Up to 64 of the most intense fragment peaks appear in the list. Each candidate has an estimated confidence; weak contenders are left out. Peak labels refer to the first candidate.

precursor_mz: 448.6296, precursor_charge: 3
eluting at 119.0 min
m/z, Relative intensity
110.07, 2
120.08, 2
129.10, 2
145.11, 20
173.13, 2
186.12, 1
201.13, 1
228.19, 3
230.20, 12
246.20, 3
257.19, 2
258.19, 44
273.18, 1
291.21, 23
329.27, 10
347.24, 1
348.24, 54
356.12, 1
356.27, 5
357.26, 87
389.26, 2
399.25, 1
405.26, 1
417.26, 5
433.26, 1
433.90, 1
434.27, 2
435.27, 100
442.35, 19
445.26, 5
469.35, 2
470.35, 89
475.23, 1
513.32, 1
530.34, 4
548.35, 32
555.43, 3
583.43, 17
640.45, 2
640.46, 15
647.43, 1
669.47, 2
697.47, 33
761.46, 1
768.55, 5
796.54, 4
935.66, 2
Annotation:
145.11 → cleaved tag
230.20 → a(1)
258.19 → b(1)
291.21 → y(1)
329.27 → a(2)
348.24 → y(2)
357.26 → b(2)
417.26 → y(3)-H2O
435.27 → y(3)
442.35 → a(3)
470.35 → b(3)
530.34 → y(4)-H2O
548.35 → y(4)
583.43 → b(4)
640.45 → b(5)
647.43 → y(5)
669.47 → a(6)
697.47 → b(6)
761.46 → y(7)
796.54 → b(7)
ID: (+144.10)-LVIIGGVLSGK(+144.10)
Assignment confidence: secure
Calculated mass: 1342.8792 Da
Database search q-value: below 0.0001
Protein match: Large ribosomal subunit protein uL10 (rplJ, B5ELX0)
Organism: Acidithiobacillus ferrooxidans

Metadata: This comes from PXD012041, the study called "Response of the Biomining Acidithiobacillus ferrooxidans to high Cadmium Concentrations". The sample is from Acidithiobacillus ferrooxidans ATCC 53993. Conditions of this sample: strain: ATCC 53993; material: cells; itraq mix: control (114), adapted to 100 mM CdSO4 (115), 60 min shock in 75 mM CdSO4 (116). Protease: trypsin. Instrument | TripleTOF 5600.